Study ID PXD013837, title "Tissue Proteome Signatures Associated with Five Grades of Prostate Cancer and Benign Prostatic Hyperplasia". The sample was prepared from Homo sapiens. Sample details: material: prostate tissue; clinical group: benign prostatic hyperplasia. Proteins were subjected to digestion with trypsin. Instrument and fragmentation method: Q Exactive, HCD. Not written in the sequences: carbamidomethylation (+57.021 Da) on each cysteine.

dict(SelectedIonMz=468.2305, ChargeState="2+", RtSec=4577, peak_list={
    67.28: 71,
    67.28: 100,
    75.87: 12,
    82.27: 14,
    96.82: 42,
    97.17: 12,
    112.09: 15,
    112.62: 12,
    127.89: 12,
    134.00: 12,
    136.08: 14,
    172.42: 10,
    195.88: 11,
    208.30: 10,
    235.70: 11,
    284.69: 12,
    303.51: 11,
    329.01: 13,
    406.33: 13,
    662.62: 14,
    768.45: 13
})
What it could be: no reliable match
Neutral mass: 934.446 Da